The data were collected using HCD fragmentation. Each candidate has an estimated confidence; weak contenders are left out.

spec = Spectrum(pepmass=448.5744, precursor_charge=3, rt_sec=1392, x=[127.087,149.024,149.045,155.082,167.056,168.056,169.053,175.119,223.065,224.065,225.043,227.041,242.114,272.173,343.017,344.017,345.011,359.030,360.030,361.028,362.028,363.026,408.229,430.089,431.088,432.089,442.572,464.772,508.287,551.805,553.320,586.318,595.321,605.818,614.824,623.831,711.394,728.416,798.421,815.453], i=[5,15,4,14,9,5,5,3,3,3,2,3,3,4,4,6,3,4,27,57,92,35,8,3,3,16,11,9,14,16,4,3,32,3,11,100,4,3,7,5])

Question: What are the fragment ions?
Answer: a(2) 127.087, b(2) 155.082, y(1) 175.119, b(3) 242.114, y(2) 272.173, y(8)^2+ 408.229, precursor-H2O^3+ 442.572, y(9)^2+ 464.772, y(10)^2+ 508.287, y(11)^2+ 551.805, y(5)-NH3 553.320, y(12)-H2O^2+ 586.318, y(12)^2+ 595.321, y(13)-H2O^2+ 614.824, y(13)^2+ 623.831, y(7)-NH3 711.394, y(7) 728.416, y(8)-NH3 798.421, y(8) 815.453

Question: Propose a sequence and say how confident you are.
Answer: PGSSSLSSAAARPR 99%

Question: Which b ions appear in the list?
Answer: b2 and b3.

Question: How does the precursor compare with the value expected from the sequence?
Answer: Taking 448.5724 as the calculated m/z, the error equals +4.5 ppm.